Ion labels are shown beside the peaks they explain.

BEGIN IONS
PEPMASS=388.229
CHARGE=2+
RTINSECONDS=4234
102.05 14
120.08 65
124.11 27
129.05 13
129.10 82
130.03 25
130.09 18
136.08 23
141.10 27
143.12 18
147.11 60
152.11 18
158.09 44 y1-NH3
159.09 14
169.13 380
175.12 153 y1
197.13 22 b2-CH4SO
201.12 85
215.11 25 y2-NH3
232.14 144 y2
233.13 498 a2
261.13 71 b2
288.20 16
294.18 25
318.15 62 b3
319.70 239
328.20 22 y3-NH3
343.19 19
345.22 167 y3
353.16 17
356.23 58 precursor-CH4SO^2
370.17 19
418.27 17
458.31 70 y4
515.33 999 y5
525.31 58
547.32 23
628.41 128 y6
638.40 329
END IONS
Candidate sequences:
  M[+15.9949]IGLIGR, 0.99
Molecular formula: C33H62N10O9S
Calculated mass: 774.4422 Da
Share of listed intensity explained: 60%
Cleavages seen: 6 of 6
Source protein: Large ribosomal subunit protein uL3 (rplC, Q9KNY4)
Residues: 1-7
Taxon: Vibrio cholerae
Measured neutral mass: 774.443 Da
Order not shown by the fragments: none

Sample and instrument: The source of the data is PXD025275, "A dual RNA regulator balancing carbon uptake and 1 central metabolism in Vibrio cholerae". This sample is of Vibrio cholerae O1 biovar El Tor str. N16961 origin. The sample: material: cell lysate immunoprecipitate; genotype: wild type with empty vector control; treatment: anti-FLAG pull-down; medium: LB; time: mid-log phase. Enzyme: trypsin. Fragmentation was carried out by HCD, with Q Exactive Plus as the instrument.